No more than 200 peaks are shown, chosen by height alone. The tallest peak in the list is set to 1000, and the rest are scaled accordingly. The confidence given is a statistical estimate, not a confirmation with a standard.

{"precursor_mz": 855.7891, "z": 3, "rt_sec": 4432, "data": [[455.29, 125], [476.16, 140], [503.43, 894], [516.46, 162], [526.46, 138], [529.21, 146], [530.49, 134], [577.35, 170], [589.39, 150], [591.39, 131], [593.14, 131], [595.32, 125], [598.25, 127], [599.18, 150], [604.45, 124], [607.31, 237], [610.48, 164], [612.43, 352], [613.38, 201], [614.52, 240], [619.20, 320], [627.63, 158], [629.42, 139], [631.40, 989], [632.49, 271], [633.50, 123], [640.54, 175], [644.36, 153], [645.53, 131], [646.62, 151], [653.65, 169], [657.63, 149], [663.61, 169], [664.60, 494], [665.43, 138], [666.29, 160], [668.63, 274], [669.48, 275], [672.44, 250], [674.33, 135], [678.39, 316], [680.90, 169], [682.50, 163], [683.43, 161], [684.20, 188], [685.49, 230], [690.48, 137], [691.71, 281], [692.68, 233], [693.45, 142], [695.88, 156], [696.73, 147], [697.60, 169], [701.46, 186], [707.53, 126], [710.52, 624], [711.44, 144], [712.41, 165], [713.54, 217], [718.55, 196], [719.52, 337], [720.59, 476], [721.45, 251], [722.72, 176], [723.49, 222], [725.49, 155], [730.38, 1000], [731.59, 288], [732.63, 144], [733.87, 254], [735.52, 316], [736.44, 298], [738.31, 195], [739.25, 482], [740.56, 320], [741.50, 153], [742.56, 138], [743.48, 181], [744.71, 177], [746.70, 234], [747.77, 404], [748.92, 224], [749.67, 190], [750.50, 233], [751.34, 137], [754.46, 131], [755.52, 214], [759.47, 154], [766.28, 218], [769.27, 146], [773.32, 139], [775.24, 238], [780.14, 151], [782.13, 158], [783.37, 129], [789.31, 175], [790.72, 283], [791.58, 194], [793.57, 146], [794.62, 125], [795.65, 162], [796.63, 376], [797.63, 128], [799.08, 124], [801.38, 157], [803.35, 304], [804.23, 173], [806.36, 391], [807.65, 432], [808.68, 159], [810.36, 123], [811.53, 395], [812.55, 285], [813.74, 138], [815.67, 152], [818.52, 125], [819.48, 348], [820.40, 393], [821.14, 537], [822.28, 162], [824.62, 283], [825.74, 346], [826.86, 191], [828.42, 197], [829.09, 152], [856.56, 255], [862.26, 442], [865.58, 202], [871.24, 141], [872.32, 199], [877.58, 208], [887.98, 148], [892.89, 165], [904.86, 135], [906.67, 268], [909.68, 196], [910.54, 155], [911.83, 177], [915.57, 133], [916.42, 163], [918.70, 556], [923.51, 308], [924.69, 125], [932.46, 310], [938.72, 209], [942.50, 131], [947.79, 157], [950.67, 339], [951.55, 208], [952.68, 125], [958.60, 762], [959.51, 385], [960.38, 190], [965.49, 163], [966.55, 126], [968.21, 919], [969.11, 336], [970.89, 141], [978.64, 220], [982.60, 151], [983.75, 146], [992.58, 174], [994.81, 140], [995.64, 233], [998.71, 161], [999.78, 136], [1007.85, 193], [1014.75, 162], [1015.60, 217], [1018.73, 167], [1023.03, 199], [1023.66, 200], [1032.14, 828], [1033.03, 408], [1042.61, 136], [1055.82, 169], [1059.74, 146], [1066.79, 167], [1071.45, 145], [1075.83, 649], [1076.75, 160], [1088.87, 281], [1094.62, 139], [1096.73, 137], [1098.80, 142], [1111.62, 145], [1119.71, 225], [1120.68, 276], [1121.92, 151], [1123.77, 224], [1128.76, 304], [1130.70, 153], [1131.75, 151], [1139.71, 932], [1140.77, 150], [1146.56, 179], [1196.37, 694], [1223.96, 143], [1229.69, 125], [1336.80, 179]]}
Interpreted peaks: [(503.43, "y4"), (607.31, "b5"), (612.43, "b10++"), (631.40, "y5"), (632.49, "y5 M+1"), (719.52, "b12++"), (730.38, "y6"), (747.77, "b13++"), (807.65, "b7"), (808.68, "b7 M+1"), (862.26, "b15++"), (918.70, "b16++"), (958.60, "y8"), (959.51, "y8 M+1"), (968.21, "b17++"), (1032.14, "b18++"), (1075.83, "b19++"), (1094.62, "b9"), (1128.76, "y10"), (1139.71, "b20++"), (1196.37, "b21++"), (1229.69, "y11"), (1336.80, "b11")]
Peptide call: LQVEHTVTE[+57.0215]EITGIDLVQSQIR 0.25; else LQVEH[+57.0215]TVTEEITGIDLVQSQIR 0.15; else LQVEHTVTEE[+57.0215]ITGIDLVQSQIR 0.10; else [+57.0215]-LQVEHTVTEEITGIDLVQSQIR 0.10
Positional isomers that this scan does not fully resolve.

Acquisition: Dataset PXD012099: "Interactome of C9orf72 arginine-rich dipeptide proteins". Material from Drosophila melanogaster was analysed. The sample: material: brain (adult neurons); genotype: elavGS-driven polyPR (90-100 repeats) with GSTAP tag; treatment: bait: polyPR; extract: tandem affinity purification (GSTAP). Protein digestion was performed with trypsin. MS2 spectra: CID, acquired on LTQ Orbitrap Velos. The fragment scans are low resolution (about ±0.5 m/z).